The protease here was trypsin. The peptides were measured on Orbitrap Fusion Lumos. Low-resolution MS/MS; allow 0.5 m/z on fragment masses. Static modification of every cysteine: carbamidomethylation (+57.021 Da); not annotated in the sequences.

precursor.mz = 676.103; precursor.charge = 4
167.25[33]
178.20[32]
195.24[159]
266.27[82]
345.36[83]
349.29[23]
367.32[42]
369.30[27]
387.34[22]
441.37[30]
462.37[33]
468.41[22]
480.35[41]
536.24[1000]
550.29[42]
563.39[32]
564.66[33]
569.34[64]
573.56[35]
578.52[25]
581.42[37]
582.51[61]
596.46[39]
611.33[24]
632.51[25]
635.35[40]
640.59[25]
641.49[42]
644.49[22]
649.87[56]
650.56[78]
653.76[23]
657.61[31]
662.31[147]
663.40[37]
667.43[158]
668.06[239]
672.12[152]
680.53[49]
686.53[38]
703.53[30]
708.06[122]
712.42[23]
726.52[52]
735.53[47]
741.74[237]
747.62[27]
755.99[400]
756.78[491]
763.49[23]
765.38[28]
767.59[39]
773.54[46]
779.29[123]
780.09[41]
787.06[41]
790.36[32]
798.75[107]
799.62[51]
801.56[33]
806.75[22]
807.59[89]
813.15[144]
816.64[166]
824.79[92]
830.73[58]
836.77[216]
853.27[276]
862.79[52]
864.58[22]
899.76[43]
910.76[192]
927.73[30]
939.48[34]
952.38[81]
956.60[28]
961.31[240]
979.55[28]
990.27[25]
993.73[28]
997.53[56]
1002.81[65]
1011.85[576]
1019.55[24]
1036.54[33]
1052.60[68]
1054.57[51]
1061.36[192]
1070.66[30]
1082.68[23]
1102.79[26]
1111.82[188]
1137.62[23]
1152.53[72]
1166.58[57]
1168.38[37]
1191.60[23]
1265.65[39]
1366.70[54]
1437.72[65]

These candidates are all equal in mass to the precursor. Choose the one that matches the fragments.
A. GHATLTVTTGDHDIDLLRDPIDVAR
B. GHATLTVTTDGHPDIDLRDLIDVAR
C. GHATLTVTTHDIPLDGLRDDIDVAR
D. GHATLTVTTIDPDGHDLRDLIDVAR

B = GHATLTVTTDGHPDIDLRDLIDVAR.

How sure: 0.99
Marked peaks:
ion	m/z
y9^2+	536.24
y18^2+	1011.85
y13^2+	755.99
y15^2+	853.27
y17^2+	961.31
y20^3+	741.74
y23^3+	836.77
y16^2+	910.76
y19^2+	1061.36
y20^2+	1111.82
b16^2+	816.64
b2	195.24
y22^3+	813.15
y21^3+	779.29
y14^2+	824.79
b16-18^2+	807.59
y3	345.36
b3	266.27
y17-18^2+	952.38
b10	997.53
b11	1054.57
b7	680.53
b4	367.32
b5	480.35
b12^2+	596.46
y6	686.53
b6	581.42
y21^2+	1168.38
y5	573.56
b5-18	462.37
y7	801.56
a2	167.25
y9	1070.66
b10-18	979.55
b8-18	763.49
b4-18	349.29
b12	1191.60